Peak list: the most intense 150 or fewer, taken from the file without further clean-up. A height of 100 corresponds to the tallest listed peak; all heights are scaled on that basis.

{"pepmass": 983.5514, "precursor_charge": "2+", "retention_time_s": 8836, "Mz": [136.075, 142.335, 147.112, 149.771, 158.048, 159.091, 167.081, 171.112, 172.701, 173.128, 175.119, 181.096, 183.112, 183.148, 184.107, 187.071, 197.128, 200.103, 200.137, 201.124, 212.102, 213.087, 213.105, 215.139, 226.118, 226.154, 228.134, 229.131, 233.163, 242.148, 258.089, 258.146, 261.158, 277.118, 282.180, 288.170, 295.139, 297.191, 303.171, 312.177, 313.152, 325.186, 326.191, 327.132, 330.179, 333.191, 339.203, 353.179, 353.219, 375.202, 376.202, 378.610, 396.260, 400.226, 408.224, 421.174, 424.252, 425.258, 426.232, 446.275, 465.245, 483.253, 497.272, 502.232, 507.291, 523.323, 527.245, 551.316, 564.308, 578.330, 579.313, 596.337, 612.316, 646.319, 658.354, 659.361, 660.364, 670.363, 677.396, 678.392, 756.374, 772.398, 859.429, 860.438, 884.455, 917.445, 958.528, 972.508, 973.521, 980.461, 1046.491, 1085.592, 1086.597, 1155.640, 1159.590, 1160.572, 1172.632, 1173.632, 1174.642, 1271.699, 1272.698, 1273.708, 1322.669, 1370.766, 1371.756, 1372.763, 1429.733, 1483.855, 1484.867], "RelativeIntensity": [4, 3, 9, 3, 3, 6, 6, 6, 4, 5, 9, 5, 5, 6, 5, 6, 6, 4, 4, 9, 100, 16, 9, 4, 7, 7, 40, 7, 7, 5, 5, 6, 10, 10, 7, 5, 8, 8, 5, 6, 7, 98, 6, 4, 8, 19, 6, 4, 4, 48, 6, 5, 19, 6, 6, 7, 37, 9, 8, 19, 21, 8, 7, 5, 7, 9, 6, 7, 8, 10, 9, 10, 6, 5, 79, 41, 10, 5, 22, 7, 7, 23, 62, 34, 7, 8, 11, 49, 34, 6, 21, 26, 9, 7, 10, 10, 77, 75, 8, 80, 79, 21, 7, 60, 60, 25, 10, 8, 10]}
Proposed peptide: LGTPNIVVSIISNPDLWK, confident
Modified residues: none
Elemental formula: C91H148N22O26
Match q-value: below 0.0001
Taxon: Mytilus edulis
Order not fixed by the main ion series: L1-G2, T3-N5, P14-D15
Labelled peaks: 212.102 int(PN); 325.186 int(PNI); 1271.699 y11; 1272.698 y11 13C; 658.354 y5; 1172.632 y10; 1173.632 y10 13C; 859.429 y7; 1370.766 y12; 972.508 y8; 659.361 y5 13C; 228.134 int(NI); 424.252 int(PNIV); 860.438 y7 13C; 1085.592 y9; 772.398 y6; 677.396 b7-H2O; 1273.708 y11 13C2; 465.245 b5-H2O; 446.275 y3; 333.191 y2; 213.087 int(PD); 660.364 y5 13C2; 1484.867 y13 13C; 578.330 b6-H2O; 596.337 b6; 579.313 b6-NH3; 213.105 int(PN) 13C; 425.258 int(PNIV) 13C; 201.124 int(SI); 147.112 y1; 523.323 int(PNIVV); 1086.597 y9 13C; 1483.855 y13; 1174.642 y10 13C2; 483.253 b5; 295.139 int(TPN-H2O); 426.232 int(TPNI); 313.152 int(TPN); 171.112 b2; 326.191 int(PNI) 13C; 159.091 immonium W; 184.107 int(PN-CO); 173.128 int(SI-CO); 183.112 int(SI-H2O); 327.132 int(NPD); 200.137 int(NI-CO)

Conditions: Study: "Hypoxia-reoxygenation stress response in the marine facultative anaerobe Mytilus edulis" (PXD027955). The sample is from Mytilus edulis. Digestion enzyme: trypsin. Spectra were acquired on Q Exactive.